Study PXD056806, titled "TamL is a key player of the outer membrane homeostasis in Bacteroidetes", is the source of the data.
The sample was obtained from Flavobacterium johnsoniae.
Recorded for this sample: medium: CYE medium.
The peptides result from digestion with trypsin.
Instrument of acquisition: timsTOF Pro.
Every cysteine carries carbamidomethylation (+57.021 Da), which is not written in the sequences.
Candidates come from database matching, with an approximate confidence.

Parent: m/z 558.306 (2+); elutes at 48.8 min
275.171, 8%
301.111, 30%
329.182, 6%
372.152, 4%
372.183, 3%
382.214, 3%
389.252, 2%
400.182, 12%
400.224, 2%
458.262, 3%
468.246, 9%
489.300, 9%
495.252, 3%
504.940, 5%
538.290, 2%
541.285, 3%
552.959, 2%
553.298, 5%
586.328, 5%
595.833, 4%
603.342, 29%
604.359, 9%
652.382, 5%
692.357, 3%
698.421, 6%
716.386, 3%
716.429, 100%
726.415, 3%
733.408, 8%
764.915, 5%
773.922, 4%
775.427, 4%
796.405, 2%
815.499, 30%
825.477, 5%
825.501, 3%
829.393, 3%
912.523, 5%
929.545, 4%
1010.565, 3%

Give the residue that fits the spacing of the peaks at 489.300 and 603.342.
Peak-to-peak difference 114.042; matches asparagine (N), residue mass 114.043.

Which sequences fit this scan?
DANVINTIAGK, probability 99%

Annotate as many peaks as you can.
y3+ 275.171; b3+ 301.111; INT internal 329.182; b4+ 400.182; y5+ 489.300; b5-H2O+ 495.252; y6-NH3+ 586.328; y6+ 603.342; y7-H2O+ 698.421; y7+ 716.429; y8+ 815.499; y9-NH3+ 912.523; y9+ 929.545

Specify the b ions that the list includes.
b3 and b4.

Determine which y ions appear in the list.
y3, y5, y6, y7, y8 and y9.

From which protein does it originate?
SusC/RagA family TonB-linked outer membrane protein (BKM63_21970, A0A1J7BLH6), residues 134 to 144 (shared; other genes: 1).